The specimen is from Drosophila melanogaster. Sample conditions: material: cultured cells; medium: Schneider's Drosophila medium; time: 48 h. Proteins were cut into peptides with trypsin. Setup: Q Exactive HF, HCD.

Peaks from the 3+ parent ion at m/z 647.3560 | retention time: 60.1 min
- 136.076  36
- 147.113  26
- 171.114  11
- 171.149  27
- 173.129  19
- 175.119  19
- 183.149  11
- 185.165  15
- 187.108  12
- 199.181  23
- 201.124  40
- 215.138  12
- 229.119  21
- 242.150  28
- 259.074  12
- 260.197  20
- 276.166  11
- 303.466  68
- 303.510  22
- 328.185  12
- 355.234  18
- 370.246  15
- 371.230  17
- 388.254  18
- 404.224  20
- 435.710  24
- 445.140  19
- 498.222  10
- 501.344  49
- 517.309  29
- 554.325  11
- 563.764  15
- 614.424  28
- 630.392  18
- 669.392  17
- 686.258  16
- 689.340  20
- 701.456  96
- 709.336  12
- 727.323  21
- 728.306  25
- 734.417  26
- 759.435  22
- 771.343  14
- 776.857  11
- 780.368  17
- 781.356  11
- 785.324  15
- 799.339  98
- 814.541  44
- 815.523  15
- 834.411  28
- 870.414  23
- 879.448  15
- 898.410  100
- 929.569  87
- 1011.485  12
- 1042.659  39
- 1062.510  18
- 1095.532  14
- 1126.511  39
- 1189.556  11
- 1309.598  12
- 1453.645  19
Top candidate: LSM[+15.9949]HGADAVLDLSLLQLK, almost certain, 99%
PTMs: oxidation on M3
Monoisotopic mass: 1939.0448 Da
Error: +0.7 ppm
Matched intensity: 58%
Bonds covered: 12 of 17
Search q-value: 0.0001
From protein: SD03094p (mop, Q960G3)
Residues: 1677-1694
Precursor neutral mass: 1939.046 Da
Order not fixed by the main ion series: L1-S2, M3-D7
Matched peaks:
- 136.076  36 = unknown
- 147.113  26 = y1
- 171.114  11 = int AV
- 171.149  27 = unknown
- 173.129  19 = a2
- 175.119  19 = unknown
- 183.149  11 = unknown
- 185.165  15 = unknown
- 187.108  12 = unknown
- 199.181  23 = unknown
- 201.124  40 = b2
- 215.138  12 = unknown
- 229.119  21 = int LD
- 242.150  28 = int LQ
- 259.074  12 = unknown
- 260.197  20 = y2
- 276.166  11 = unknown
- 303.466  68 = unknown
- 303.510  22 = unknown
- 328.185  12 = int VLD
- 355.234  18 = int LLQ
- 370.246  15 = y3-H2O
- 371.230  17 = y3-NH3
- 388.254  18 = y3
- 404.224  20 = unknown
- 435.710  24 = unknown
- 445.140  19 = unknown
- 498.222  10 = unknown
- 501.344  49 = y4
- 517.309  29 = unknown
- 554.325  11 = unknown
- 563.764  15 = b11++
- 614.424  28 = y5
- 630.392  18 = unknown
- 669.392  17 = unknown
- 686.258  16 = unknown
- 689.340  20 = unknown
- 701.456  96 = y6
- 709.336  12 = unknown
- 727.323  21 = unknown
- 728.306  25 = b7
- 734.417  26 = unknown
- 759.435  22 = unknown
- 771.343  14 = a8
- 776.857  11 = unknown
- 780.368  17 = unknown
- 781.356  11 = unknown
- 785.324  15 = unknown
- 799.339  98 = b8
- 814.541  44 = y7
- 815.523  15 = unknown
- 834.411  28 = b9-CH4SO
- 870.414  23 = a9
- 879.448  15 = unknown
- 898.410  100 = b9
- 929.569  87 = y8
- 1011.485  12 = b10
- 1042.659  39 = y9
- 1062.510  18 = unknown
- 1095.532  14 = unknown
- 1126.511  39 = b11
- 1189.556  11 = unknown
- 1309.598  12 = unknown
- 1453.645  19 = unknown